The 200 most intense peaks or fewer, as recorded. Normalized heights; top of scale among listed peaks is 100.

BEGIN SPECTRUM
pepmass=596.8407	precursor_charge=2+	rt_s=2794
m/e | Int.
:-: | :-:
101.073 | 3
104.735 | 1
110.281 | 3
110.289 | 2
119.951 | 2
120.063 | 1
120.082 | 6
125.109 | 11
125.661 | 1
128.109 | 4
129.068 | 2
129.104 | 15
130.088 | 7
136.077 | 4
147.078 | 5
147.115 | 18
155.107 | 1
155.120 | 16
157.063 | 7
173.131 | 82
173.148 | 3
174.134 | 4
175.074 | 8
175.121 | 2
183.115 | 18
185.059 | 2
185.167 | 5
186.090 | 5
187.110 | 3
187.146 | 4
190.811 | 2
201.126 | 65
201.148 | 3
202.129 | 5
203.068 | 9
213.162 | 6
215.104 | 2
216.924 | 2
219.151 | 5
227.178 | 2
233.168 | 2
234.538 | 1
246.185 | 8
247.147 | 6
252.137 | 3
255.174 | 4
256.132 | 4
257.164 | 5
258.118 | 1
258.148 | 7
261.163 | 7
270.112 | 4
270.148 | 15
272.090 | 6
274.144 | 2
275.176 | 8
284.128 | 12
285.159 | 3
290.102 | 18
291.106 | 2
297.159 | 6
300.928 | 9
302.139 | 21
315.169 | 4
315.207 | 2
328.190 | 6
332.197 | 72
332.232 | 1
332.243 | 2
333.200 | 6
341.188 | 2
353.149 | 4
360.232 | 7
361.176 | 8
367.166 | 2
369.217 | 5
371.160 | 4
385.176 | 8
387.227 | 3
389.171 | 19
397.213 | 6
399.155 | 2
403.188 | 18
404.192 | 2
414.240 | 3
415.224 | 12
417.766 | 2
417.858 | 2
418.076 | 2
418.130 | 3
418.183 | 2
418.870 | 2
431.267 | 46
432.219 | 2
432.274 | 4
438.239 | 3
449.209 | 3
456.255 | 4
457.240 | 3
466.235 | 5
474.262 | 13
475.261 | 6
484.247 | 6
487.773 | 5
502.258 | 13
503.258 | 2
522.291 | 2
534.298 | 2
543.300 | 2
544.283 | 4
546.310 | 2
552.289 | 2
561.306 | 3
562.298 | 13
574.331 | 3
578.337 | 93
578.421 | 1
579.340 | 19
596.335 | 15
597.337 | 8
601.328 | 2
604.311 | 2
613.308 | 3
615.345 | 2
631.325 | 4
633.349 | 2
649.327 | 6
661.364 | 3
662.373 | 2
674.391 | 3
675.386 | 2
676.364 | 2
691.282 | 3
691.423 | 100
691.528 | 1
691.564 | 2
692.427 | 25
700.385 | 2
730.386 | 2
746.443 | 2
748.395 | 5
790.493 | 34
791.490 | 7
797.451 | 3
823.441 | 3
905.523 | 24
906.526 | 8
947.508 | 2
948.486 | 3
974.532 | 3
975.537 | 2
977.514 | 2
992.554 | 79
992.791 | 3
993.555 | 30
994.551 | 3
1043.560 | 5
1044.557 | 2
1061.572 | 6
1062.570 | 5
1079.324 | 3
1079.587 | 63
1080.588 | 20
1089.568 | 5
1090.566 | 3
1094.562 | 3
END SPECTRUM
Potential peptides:
1) LSSDVIFVGQK (0.99)
Chemical formula: C54H89N13O17
Calculated mass: 1191.6499 Da
Precursor error: +14.2 ppm
Bonds covered: 10 of 10
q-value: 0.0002
Source protein: Peptidoglycan hydrolase (RAK27_15350, A0AAW9KA68)
Residues: 732-742
Neutral mass: 1191.667 Da
Residues whose order the peaks leave open: none
Marked peaks: 147.115 y1+, 275.176 y2+, 332.197 y3+, 431.267 y4+, 578.337 y5+, 691.423 y6+, 790.493 y7+, 905.523 y8+, 992.554 y9+, 1079.587 y10+, 201.126 b2+, 403.188 b4+, 502.258 b5+, 615.345 b6+, 129.104 y1-H2O+, 130.088 y1-NH3+, 257.164 y2-H2O+, 258.148 y2-NH3+, 315.169 y3-NH3+, 414.240 y4-NH3+, 561.306 y5-NH3+, 674.391 y6-NH3+, 487.773 y9-H2O++, 1061.572 y10-H2O+, 183.115 b2-H2O+, 270.148 b3-H2O+, 385.176 b4-H2O+, 484.247 b5-H2O+, 173.131 a2+, 474.262 a5+, 147.078 int. SS-CO, 157.063 int. SS-H2O, 175.074 int. SS, 185.059 int. SD-H2O, 185.167 int. VI-CO, 186.090 int. GQ, 187.110 int. DV-CO, 203.068 int. SD, 213.162 int. VI, 215.104 int. DV, 219.151 int. FV-CO, 233.168 int. IF-CO, 247.147 int. FV, 261.163 int. IF, 272.090 int. SSD-H2O, 284.128 int. SDV-H2O, 285.159 int. VGQ, 290.102 int. SSD, 302.139 int. SDV, 328.190 int. DVI, 360.232 int. VIF, 389.171 int. SSDV, 415.224 int. SDVI, 475.261 int. DVIF, 101.073 imm(Q), 120.082 imm(F), 174.134 a2+ 13C, 202.129 b2+ 13C, 291.106 int. SSD 13C, 333.200 y3+ 13C, 404.192 b4+ 13C, 432.274 y4+ 13C, 503.258 b5+ 13C, 579.340 y5+ 13C, 692.427 y6+ 13C, 791.490 y7+ 13C, 906.526 y8+ 13C, 993.555 y9+ 13C, 994.551 y9+ 13C2, 1062.570 y10-H2O+ 13C, 1080.588 y10+ 13C

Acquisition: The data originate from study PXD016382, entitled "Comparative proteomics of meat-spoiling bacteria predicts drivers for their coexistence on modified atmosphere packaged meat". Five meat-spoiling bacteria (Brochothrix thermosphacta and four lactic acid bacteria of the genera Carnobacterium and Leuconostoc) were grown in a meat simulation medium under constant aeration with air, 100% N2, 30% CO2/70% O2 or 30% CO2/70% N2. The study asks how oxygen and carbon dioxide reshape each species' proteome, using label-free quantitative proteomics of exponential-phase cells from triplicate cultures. The sample was digested using trypsin. The mass spectrometer used was Q Exactive HF-X, with HCD as the fragmentation method.